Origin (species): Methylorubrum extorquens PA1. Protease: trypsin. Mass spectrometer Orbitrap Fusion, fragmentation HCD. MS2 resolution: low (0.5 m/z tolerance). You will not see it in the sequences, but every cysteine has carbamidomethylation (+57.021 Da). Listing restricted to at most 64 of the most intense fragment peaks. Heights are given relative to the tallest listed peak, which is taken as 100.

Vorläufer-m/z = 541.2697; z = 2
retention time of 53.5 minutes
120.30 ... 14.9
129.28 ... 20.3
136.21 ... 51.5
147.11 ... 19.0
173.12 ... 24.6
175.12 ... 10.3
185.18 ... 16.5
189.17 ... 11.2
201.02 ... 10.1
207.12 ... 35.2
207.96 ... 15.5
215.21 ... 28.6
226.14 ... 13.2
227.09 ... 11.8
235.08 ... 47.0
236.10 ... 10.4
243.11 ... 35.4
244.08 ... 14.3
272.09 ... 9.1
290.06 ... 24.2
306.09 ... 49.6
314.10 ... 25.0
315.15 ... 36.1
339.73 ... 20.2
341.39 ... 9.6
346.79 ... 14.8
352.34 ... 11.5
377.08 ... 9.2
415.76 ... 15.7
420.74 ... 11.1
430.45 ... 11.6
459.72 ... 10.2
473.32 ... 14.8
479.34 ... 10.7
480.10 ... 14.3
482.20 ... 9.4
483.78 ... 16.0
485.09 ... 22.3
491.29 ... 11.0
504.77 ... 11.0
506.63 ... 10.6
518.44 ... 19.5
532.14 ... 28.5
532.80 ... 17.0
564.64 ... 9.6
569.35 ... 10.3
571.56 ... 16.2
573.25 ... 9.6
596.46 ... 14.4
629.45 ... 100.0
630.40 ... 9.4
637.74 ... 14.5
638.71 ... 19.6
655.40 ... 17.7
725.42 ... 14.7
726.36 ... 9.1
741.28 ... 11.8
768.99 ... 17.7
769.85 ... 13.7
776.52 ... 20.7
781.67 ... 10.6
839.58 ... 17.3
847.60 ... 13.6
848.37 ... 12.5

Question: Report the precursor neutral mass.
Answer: Evaluating 2 × (m/z − 1.00728) gives 1080.525 Da.

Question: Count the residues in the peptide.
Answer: 9 residues.

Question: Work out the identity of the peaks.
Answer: {"y1": 175.12, "a2": 207.12, "b2": 235.08, "y2-H2O": 272.09, "y2": 290.06, "b3": 306.09, "y5++": 315.15, "y5": 629.45, "y5 13C": 630.40, "y6": 776.52}

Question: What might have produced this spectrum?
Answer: YAAFPLEDR - 0.99

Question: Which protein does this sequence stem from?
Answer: Malonyl-CoA decarboxylase (KEC54_27010, A0AAX3WGS2), residues 65 to 73 (shared; other genes: 2).

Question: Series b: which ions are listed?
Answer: b2 and b3.